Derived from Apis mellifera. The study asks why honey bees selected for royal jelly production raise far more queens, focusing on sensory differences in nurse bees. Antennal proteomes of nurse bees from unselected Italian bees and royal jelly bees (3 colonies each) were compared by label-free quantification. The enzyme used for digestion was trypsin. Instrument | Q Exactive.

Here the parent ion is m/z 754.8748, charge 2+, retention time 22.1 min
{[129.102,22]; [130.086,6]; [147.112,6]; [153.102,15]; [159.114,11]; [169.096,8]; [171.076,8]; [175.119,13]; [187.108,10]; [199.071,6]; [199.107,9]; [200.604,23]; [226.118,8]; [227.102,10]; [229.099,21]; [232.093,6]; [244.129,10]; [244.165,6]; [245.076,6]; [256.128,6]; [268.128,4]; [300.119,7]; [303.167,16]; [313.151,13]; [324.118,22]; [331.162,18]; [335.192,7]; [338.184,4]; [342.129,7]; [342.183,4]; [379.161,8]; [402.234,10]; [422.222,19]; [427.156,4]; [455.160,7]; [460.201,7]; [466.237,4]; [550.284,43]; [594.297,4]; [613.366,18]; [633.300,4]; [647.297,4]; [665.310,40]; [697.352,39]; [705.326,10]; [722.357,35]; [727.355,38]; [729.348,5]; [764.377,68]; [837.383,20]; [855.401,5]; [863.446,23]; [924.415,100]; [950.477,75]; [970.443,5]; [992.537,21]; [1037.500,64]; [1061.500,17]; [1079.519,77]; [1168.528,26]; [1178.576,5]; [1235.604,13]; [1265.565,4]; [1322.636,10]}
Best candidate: VSSGVESVVDGASSTK
Assignment confidence: 0.99
Formula: C61H105N17O27; Calculated mass: 1507.7366 Da; Precursor error: -1.0 ppm; Matched intensity: 51%; Bonds covered: 12 of 15; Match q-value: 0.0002; Precursor neutral mass: 1507.735 Da; Order not shown by the fragments: V1-S2, G11-A12, S14-T15
Peaks accounted for:
147.112: y1
335.192: y3
422.222: y4
550.284: y6
665.310: y7
764.377: y8
863.446: y9
950.477: y10
1079.519: y11
1178.576: y12
1235.604: y13
1322.636: y14
187.108: b2
331.162: b4
129.102: y1-H2O
130.086: y1-NH3
647.297: y7-H2O
1061.500: y11-H2O
169.096: b2-H2O
256.128: b3-H2O
313.151: b4-H2O
727.355: b8-H2O
159.114: a2
303.167: a4
226.118: int. SGV-H2O
232.093: int. SSG
244.129: int. SGV
Probable second peptide in the scan: EDPMLSDQQQYR (2+), giving y1 175.119, b2 245.076, y2 338.184, b3 342.129, y3 466.237, y4 594.297, y5 722.357, y6 837.383, y7 924.415, y8 1037.500